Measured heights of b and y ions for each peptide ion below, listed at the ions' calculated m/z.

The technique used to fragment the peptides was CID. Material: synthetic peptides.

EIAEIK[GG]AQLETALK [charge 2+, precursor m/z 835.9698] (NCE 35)
243.134 3 b(2)
260.197 5 y(2)
314.171 14 b(3)
331.234 7 y(3)
432.282 25 y(4)
437.256 2 y(8) 2+
443.214 16 b(4)
499.269 2 b(8) 2+
556.298 22 b(5)
558.325 16 y(9) 2+
561.324 24 y(5)
614.867 27 y(10) 2+
620.333 3 b(10) 2+
670.856 45 b(11) 2+
674.408 47 y(6)
679.388 14 y(11) 2+
706.375 20 b(12) 2+
714.906 71 y(12) 2+
762.917 17 b(13) 2+
771.448 24 y(13) 2+
798.436 47 b(6)
802.467 35 y(7)
869.473 9 b(7)
873.504 100 y(8)
997.531 9 b(8)
1110.615 10 b(9)
1115.642 83 y(9)
1228.726 27 y(10)
1239.658 11 b(10)
1340.706 6 b(11)
1357.769 12 y(11)
1411.743 8 b(12)
1428.806 6 y(12)
1524.827 11 b(13)
1541.890 2 y(13)

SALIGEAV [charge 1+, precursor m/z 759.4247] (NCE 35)
272.160 7 b(3)
375.187 2 y(4)
385.245 14 b(4)
442.266 6 b(5)
488.271 21 y(5)
571.309 45 b(6)
601.356 14 y(6)
642.346 100 b(7)

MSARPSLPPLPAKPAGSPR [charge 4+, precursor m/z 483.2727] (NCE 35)
292.661 3 y(6) 2+
294.171 2 y(9) 3+
372.197 7 b(7) 2+
396.568 100 y(12) 3+
420.723 14 b(8) 2+
440.754 16 y(9) 2+
469.250 5 b(9) 2+
497.296 2 y(10) 2+
525.792 9 b(10) 2+
545.822 43 y(11) 2+
571.337 14 y(17) 3+
584.315 3 y(6)
594.348 18 y(12) 2+
600.348 45 y(18) 3+
743.387 29 b(7)

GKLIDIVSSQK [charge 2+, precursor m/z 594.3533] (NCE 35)
186.124 2 b(2)
264.163 3 b(5) 2+
275.171 6 y(2)
299.208 12 b(3)
362.203 18 y(3)
370.239 3 b(7) 2+
388.711 2 y(7) 2+
412.292 36 b(4)
413.755 7 b(8) 2+
445.253 2 y(8) 2+
449.235 48 y(4)
457.271 1 b(9) 2+
501.795 30 y(9) 2+
521.301 4 b(10) 2+
527.319 49 b(5)
548.304 40 y(5)
565.843 13 y(10) 2+
640.403 26 b(6)
661.388 66 y(6)
739.471 50 b(7)
776.415 100 y(7)
826.503 21 b(8)
889.499 51 y(8)
913.535 14 b(9)
1002.583 22 y(9)
1041.594 31 b(10)

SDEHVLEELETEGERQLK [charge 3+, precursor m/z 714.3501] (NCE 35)
260.197 1 y(2)
272.682 8 y(4) 2+
284.622 1 b(5) 2+
365.714 5 y(6) 2+
469.168 12 b(4)
470.206 2 b(8) 2+
480.759 7 y(8) 2+
526.748 5 b(9) 2+
544.357 3 y(4)
545.280 4 y(9) 2+
568.236 20 b(5)
591.270 3 b(10) 2+
601.822 10 y(10) 2+
641.794 10 b(11) 2+
666.344 14 y(11) 2+
673.399 6 y(5)
681.320 11 b(6)
706.315 9 b(12) 2+
730.421 16 y(6)
734.826 1 b(13) 2+
787.407 100 y(13) 2+
799.347 1 b(14) 2+
810.363 4 b(7)
836.941 67 y(14) 2+
859.463 4 y(7)
877.397 3 b(15) 2+
905.471 23 y(15) 2+
939.405 8 b(8)
941.427 11 b(16) 2+
960.511 7 y(8)
969.992 13 y(16) 2+
997.969 8 b(17) 2+
1027.505 2 y(17) 2+
1052.490 4 b(9)
1089.553 4 y(9)
1181.532 4 b(10)
1282.580 2 b(11)